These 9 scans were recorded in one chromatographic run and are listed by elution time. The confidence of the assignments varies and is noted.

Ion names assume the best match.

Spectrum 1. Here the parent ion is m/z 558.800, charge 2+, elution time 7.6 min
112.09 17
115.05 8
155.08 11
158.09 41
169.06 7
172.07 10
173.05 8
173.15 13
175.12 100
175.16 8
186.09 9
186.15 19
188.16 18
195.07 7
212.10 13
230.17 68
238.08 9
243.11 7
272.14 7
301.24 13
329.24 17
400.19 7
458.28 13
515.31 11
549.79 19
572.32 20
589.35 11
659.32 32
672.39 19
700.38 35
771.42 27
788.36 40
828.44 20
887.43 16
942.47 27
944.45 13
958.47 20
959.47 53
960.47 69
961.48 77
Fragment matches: {"175.12": "y1", "659.32": "y7", "788.36": "y8", "329.24": "b1", "458.28": "b2", "515.31": "b3", "572.32": "b4", "700.38": "b5", "771.42": "b6", "828.44": "b7", "158.09": "y1-NH3", "272.14": "y2-NH3", "400.19": "y4-NH3", "301.24": "a1", "672.39": "a5", "549.79": "parent-H2O(2+)", "115.05": "internal GG", "172.07": "internal GN", "186.09": "internal GQ", "243.11": "internal GGQ", "112.09": "imm. R-NH3", "230.17": "whole tag"}
First choice: (tmt)-VEGGQAGNR (99%)
Bonds covered: 8 of 8 | Peptide ends: one end was not made by the enzyme

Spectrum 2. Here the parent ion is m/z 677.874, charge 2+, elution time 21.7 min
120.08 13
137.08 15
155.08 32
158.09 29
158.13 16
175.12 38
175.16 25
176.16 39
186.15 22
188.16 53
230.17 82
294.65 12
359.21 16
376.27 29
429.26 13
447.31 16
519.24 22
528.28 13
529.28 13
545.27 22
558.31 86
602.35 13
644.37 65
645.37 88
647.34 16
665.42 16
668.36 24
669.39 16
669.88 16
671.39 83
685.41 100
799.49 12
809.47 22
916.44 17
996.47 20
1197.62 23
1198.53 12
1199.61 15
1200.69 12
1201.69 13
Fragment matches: {"376.27": "y1", "447.31": "y2", "665.42": "y4", "809.47": "y6", "545.27": "b3", "120.08": "imm. F", "230.17": "whole tag"}
First choice: (tmt)-EGEGSAFAK(tmt) picked at isotope +1 (70%)

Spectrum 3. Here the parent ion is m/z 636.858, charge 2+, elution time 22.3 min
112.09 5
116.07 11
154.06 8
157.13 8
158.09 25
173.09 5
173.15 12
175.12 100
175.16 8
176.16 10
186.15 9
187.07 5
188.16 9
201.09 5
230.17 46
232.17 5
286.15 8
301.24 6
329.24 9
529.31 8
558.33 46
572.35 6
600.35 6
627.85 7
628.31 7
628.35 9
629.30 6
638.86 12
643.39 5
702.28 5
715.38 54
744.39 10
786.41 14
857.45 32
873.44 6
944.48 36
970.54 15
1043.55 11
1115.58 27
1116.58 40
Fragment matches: {"175.12": "y1", "558.33": "y5", "744.39": "y7", "873.44": "y8", "944.48": "y9", "329.24": "b1", "529.31": "b3", "600.35": "b4", "715.38": "b5", "786.41": "b6", "857.45": "b7", "970.54": "b8", "158.09": "y1-NH3", "286.15": "y2-NH3", "301.24": "a1", "627.85": "parent-H2O(2+)", "628.35": "parent-NH3(2+)", "173.09": "internal AE-CO", "187.07": "internal AD", "201.09": "internal AE", "112.09": "imm. R-NH3", "230.17": "whole tag"}
First choice: (tmt)-VAEADAALQR (99%)
Bonds covered: 9 of 9 | Peptide ends: one end was not made by the enzyme

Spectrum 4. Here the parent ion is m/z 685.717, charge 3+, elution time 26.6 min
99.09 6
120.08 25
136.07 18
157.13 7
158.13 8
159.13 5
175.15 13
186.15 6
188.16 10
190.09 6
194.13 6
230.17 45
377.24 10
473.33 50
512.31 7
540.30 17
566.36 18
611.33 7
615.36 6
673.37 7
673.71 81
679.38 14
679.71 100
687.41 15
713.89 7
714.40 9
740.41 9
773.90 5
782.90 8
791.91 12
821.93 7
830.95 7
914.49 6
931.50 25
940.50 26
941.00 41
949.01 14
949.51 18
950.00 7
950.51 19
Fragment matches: {"673.37": "b5", "713.89": "b12(2+)", "940.50": "b17(2+)", "950.51": "y9-H2O", "931.50": "b17-H2O(2+)", "679.38": "parent-H2O(3+)", "679.71": "parent-NH3(3+)", "230.17": "whole tag", "941.00": "b17(2+) 13C"}
First choice: (tmt)-TSSPARASVRPSSAPTPR picked at isotope +1 (35%)

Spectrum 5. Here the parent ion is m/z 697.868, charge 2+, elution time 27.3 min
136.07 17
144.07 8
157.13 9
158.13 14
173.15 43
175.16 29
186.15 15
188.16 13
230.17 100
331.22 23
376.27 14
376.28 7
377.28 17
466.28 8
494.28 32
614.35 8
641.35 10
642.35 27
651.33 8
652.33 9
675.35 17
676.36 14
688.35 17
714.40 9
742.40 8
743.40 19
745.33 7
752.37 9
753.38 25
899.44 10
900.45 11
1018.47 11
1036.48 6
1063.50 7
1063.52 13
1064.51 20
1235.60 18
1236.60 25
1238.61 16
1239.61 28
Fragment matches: {"376.27": "y1", "651.33": "y3", "752.37": "y4", "899.44": "y5", "331.22": "b1", "494.28": "b2", "641.35": "b3", "742.40": "b4", "466.28": "a2", "714.40": "a4", "688.35": "parent-NH3(2+)", "136.07": "imm. Y", "230.17": "whole tag", "642.35": "b3 13C", "652.33": "y3 13C", "743.40": "b4 13C", "900.45": "y5 13C"}
First choice: (tmt)-TYFTC(cam)DK(tmt) picked at isotope +2 (98%)
Bonds covered: 5 of 6

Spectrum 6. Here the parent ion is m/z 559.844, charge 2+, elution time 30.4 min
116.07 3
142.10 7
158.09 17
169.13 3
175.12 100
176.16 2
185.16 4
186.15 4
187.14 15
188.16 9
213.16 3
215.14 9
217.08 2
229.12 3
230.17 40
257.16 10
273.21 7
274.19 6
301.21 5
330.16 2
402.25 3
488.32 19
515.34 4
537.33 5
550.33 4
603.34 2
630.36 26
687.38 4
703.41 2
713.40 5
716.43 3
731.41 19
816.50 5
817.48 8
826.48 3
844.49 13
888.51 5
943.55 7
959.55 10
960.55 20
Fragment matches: {"175.12": "y1", "274.19": "y2", "488.32": "y4", "603.34": "y5", "716.43": "y6", "817.48": "y7", "301.21": "b1", "402.25": "b2", "515.34": "b3", "630.36": "b4", "731.41": "b5", "844.49": "b6", "943.55": "b7", "158.09": "y1-NH3", "257.16": "y2-NH3", "713.40": "b5-H2O", "826.48": "b6-H2O", "273.21": "a1", "703.41": "a5", "816.50": "a6", "550.33": "parent-H2O(2+)", "185.16": "internal IV-CO", "187.14": "internal TL-CO", "213.16": "internal IV", "215.14": "internal TL", "217.08": "internal DT", "229.12": "internal LD", "330.16": "internal TLD", "230.17": "whole tag"}
First choice: (tmt)-ATLDTIVR picked at isotope +1 (99%)
Bonds covered: 7 of 7

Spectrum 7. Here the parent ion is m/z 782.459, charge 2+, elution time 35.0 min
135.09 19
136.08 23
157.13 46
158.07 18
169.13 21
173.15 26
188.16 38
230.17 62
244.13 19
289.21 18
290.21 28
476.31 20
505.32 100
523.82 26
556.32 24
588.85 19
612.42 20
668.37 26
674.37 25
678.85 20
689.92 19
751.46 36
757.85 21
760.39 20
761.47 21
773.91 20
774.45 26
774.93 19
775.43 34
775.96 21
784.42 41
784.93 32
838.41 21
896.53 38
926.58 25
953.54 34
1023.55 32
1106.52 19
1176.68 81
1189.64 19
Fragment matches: {"505.32": "y2", "668.37": "y3", "1176.68": "y8", "588.85": "y8(2+)", "556.32": "b4", "896.53": "b7", "289.21": "a1", "136.08": "imm. Y", "230.17": "whole tag"}
First choice: (tmt)-SAPANILYEK(tmt) (25%)

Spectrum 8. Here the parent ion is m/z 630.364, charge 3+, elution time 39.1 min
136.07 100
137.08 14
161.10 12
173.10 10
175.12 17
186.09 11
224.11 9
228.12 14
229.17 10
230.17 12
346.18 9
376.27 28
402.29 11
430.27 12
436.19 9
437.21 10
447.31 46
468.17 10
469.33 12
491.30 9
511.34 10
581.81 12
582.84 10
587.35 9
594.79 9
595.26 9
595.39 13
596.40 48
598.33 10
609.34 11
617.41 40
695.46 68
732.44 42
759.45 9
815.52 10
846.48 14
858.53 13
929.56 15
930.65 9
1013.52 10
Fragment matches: {"376.27": "y1", "447.31": "y2", "617.41": "y4", "732.44": "y5", "846.48": "y6", "596.40": "b4", "695.46": "b5", "858.53": "b6", "929.56": "b7", "469.33": "a3", "186.09": "internal AN", "136.07": "imm. Y", "230.17": "whole tag"}
First choice: (tmt)-GPLVVYANNN(deam)GIAK(tmt) (98%)
Bonds covered: 9 of 13

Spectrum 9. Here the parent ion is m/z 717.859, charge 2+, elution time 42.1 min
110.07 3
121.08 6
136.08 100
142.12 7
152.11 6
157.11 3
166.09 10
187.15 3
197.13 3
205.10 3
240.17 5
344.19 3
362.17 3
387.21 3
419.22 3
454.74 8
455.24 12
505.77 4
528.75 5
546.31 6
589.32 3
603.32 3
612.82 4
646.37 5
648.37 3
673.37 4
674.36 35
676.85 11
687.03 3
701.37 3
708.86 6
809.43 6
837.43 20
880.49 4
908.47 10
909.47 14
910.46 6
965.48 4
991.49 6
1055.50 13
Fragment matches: {"166.09": "y1", "546.31": "b4", "674.36": "b5", "837.43": "b6", "908.47": "b7", "1055.50": "b8", "646.37": "a5", "809.43": "a6", "708.86": "parent-H2O(2+)", "362.17": "internal M(ox)LT", "136.08": "imm. Y"}
First choice: (tmt)-GTTGQYAM(ox)LTF (99%)
Bonds covered: 6 of 10 | Peptide ends: one end was not made by the enzyme

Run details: Sample conditions: organism: Haematococcus pluvialis; material: extracellular vesicles from culture medium; treatment: high light (350 µmol/m2/s) and sodium acetate (45 mM) stress; extract: exosome protein extraction kit, tryptic peptides; method: TMT labelling, HPLC fractionation, LC-MS/MS. Proteolysis: trypsin.